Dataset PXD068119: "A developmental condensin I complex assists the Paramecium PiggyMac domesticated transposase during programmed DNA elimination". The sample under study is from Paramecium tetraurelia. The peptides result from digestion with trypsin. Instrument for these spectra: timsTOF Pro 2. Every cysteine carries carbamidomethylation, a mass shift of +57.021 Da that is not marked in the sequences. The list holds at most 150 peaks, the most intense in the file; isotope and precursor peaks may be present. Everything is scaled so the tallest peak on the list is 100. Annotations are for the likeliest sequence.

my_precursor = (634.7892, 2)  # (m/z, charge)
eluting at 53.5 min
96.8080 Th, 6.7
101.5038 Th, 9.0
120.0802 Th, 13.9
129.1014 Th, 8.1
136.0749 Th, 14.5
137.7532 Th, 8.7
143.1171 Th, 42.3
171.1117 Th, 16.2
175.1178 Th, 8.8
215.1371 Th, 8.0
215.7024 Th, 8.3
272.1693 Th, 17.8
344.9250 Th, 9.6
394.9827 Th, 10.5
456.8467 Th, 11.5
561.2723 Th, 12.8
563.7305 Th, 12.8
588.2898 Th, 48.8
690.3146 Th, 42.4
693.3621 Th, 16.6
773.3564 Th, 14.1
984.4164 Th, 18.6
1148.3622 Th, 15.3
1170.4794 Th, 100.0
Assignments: y1 = 175.1178, y2 = 272.1693, y4 = 561.2723, y5 = 690.3146, y7 = 984.4164, b2 = 171.1117, y6-CH4SO = 773.3564, a2 = 143.1171, immonium F = 120.0802
Interpretation: GINFM[Oxidation]EAW[Dioxidation]PR
Match probability: 90%
Other contenders: nothing close
Elemental formula: C56H81N15O17S | Monoisotopic mass: 1267.5656 Da | Cleavages seen: 6 of 9 | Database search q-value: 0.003 | From protein: BDBT FKBP like N-terminal domain-containing protein (GSPATT00002579001, A0DQ62) | Residues: 200-209 | Protein's organism: Paramecium tetraurelia | Precursor neutral mass: 1267.564 Da | Residues the ladder does not order: G1-I2, F4-M5, A7-W8